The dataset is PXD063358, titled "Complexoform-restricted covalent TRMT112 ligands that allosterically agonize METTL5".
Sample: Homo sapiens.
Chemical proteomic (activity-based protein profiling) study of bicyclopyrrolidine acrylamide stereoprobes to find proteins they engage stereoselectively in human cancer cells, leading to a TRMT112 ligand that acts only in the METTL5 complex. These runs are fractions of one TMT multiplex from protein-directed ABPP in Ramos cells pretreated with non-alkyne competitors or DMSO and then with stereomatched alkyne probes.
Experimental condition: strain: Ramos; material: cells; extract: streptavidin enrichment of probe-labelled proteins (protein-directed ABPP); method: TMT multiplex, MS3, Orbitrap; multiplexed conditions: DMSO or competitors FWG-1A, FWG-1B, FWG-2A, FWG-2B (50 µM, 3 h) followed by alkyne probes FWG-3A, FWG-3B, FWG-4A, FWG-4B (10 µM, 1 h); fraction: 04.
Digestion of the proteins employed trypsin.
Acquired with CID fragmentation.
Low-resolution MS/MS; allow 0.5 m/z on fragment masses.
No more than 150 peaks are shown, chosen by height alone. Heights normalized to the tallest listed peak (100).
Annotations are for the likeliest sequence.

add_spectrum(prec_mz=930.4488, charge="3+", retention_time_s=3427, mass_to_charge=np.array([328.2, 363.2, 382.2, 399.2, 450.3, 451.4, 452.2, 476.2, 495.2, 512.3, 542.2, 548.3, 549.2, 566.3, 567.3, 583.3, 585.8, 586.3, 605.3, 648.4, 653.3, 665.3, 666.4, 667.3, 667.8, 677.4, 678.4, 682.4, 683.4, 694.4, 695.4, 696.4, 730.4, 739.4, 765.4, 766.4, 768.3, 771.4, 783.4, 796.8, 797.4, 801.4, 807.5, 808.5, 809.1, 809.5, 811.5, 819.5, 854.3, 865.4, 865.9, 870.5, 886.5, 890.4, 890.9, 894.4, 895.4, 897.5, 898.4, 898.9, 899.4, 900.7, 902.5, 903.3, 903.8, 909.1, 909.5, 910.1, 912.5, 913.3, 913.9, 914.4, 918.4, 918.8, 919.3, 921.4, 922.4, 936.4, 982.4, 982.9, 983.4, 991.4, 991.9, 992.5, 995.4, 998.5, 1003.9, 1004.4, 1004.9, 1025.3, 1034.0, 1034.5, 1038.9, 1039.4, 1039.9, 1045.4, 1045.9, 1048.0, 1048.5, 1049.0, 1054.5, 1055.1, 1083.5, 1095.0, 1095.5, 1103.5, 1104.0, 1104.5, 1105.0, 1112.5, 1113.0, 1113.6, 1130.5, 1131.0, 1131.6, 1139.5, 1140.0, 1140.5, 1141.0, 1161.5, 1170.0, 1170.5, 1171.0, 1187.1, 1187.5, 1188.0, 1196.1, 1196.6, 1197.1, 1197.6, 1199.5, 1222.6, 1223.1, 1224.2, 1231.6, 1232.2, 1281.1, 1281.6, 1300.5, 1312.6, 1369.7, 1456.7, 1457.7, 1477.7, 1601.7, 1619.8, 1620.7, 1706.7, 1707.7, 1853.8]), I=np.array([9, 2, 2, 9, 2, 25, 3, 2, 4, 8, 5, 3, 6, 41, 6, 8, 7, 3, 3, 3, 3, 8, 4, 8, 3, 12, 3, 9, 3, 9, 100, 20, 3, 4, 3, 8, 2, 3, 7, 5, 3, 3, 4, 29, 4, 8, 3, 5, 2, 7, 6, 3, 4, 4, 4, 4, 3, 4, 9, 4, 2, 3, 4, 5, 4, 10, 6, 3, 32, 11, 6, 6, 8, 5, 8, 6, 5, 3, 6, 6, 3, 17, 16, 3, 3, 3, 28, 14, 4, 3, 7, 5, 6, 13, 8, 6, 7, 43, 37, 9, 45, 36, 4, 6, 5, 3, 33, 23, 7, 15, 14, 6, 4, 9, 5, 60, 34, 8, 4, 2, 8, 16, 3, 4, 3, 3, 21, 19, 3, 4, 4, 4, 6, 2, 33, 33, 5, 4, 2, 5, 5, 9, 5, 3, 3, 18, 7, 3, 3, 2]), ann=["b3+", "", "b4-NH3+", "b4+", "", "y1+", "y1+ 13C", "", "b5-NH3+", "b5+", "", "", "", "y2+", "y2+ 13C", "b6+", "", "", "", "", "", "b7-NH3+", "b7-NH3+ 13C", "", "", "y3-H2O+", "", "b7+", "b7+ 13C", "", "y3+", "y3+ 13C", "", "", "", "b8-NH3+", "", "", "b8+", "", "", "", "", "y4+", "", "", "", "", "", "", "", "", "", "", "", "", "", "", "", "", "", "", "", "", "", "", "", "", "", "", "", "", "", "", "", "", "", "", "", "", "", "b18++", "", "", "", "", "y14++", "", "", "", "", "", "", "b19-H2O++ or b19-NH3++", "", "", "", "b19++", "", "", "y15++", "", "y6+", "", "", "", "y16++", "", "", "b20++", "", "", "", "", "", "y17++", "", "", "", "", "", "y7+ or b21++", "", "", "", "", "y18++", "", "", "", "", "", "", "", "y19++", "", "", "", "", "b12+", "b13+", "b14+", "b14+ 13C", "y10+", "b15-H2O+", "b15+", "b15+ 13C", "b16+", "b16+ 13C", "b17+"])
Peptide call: NNVAIAVTYNHDGSYSM[Oxidation]QIEDK[TMTpro] [0.99]
Mods: oxidation on M17 and a TMTpro tag on K22
Formula: C113[13C]7H186N30[15N]2O42S
Mass error: -1.9 ppm
Backbone bonds with an ion: 16 of 21
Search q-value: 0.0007
Protein: Methylcrotonoyl-CoA carboxylase subunit alpha, mitochondrial (MCCC1, Q96RQ3)
Position in protein: 560-581
Species: Homo sapiens
Neutral mass: 2788.325 Da